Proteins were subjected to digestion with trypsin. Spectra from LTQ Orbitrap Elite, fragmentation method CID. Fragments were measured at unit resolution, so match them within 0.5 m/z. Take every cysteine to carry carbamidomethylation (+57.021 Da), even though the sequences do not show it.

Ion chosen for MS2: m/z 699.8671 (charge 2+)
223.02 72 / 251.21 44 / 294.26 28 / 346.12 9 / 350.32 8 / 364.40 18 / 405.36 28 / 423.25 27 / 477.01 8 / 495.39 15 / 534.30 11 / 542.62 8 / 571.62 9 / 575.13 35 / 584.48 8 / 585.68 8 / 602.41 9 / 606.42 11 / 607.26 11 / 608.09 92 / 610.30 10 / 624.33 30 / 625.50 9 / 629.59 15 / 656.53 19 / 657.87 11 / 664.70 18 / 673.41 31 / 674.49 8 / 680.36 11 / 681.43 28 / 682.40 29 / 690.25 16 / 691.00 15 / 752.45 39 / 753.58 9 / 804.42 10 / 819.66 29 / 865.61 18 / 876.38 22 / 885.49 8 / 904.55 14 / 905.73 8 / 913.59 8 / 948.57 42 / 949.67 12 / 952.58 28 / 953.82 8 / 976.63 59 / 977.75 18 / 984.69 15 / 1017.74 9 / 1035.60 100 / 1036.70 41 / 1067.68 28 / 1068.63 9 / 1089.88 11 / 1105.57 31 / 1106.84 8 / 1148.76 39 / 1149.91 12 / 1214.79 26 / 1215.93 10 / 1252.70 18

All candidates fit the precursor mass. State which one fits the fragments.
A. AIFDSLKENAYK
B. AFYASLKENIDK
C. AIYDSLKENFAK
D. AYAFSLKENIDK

A

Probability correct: 99%
Fragment annotation: 608.09 (y10++), 752.45 (y6), 624.33 (y5), 952.58 (y8), 1067.68 (y9), 1214.79 (y10), 664.70 (y11++), 865.61 (y7), 1252.70 (b11), 495.39 (y4), 691.00 (parent-H2O++), 904.55 (b8), 534.30 (b5), 1215.93 (y10 iso1), 1068.63 (y9 iso1), 753.58 (y6 iso1), 625.50 (y5 iso1), 477.01 (y8++), 905.73 (b8 iso1)